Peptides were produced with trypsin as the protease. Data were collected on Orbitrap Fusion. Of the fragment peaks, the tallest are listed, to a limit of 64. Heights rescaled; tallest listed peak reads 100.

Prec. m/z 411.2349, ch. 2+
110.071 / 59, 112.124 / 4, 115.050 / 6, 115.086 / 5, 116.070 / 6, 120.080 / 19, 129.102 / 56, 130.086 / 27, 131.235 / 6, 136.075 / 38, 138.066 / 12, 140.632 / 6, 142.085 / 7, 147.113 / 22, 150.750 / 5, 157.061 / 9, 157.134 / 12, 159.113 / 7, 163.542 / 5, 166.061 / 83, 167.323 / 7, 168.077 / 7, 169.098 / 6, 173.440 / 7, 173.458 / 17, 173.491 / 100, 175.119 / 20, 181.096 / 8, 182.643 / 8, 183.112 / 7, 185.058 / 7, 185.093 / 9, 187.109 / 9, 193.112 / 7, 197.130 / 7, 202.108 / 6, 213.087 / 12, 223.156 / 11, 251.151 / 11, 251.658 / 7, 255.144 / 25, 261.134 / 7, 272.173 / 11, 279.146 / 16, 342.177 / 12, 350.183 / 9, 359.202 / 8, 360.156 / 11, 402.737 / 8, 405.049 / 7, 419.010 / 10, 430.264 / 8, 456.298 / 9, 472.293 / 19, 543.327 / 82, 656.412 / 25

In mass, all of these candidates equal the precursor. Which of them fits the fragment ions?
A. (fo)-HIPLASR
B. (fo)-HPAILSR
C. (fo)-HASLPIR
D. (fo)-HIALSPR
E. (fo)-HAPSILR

Option D, (fo)-HIALSPR.

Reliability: good
Assigned peaks: 110.071 = immonium H, 138.066 = a1, 166.061 = b1, 175.119 = y1, 185.093 = int. SP, 251.151 = a2, 255.144 = y2-NH3, 261.134 = b2-H2O, 272.173 = y2, 279.146 = b2, 342.177 = y3-NH3, 350.183 = b3, 359.202 = y3, 472.293 = y4, 543.327 = y5, 656.412 = y6